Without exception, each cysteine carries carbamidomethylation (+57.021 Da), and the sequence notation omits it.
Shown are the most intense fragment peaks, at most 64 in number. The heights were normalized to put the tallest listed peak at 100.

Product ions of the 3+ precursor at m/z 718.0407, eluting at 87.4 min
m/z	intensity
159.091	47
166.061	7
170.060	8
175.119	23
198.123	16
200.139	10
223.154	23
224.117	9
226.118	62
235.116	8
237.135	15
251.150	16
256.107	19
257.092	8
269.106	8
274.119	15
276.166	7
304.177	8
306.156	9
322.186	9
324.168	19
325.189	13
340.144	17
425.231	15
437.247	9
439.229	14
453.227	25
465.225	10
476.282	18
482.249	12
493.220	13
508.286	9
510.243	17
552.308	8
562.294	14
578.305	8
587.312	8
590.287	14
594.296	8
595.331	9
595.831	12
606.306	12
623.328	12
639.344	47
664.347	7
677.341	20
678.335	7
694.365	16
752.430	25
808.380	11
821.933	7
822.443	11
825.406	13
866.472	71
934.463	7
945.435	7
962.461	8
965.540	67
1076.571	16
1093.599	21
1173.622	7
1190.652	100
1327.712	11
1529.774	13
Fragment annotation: y1 = 175.119 | y2 = 276.166 | y4 = 476.282 | y5 = 639.344 | y6 = 752.430 | y7 = 866.472 | y8 = 965.540 | y9 = 1093.599 | y10 = 1190.652 | y10²⁺ = 595.831 | y11 = 1327.712 | y13 = 1529.774 | y14²⁺ = 821.933 | b2 = 274.119 | b4 = 510.243 | b5 = 623.328 | b6 = 694.365 | b7 = 825.406 | b8 = 962.461 | b10²⁺ = 594.296 | y7-NH3²⁺ = 425.231 | y9-NH3 = 1076.571 | y10-NH3 = 1173.622 | y10-NH3²⁺ = 587.312 | b2-H2O = 256.107 | a4 = 482.249 | a5 = 595.331 | int. PQ-CO = 198.123 | int. HI-CO = 223.154 | int. PQ = 226.118 | int. VH = 237.135 | int. HI = 251.150 | int. MH = 269.106 | int. SVH-H2O = 306.156 | int. HIA = 322.186 | int. SVH = 324.168 | int. PQV = 325.189 | int. AMH = 340.144 | int. SVHI = 437.247 | int. PQVN = 439.229 | int. HIAM = 453.227 | imm(W) = 159.091
Best candidate: WSVHIAMHPQVNIYSLTR
Certainty: confident, 99%
PTMs: none; Elemental formula: C98H150N28O25S; Calculated monoisotopic mass: 2151.1048 Da; Precursor mass error: -2.1 ppm; Matched intensity: 81%; Cleavages seen: 14 of 17; From protein: Fascin (FSCN1, A0ABI7WIB7); Residues: 132-149; Species: Felis catus; Order taken from the database: W1-S2, V3-H4, S15-L16

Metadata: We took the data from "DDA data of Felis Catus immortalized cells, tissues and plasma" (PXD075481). Source species: Felis catus. Experimental condition: material: brain tissue; health: healthy. Digestion protease: trypsin. Instrument: Q Exactive HF, HCD.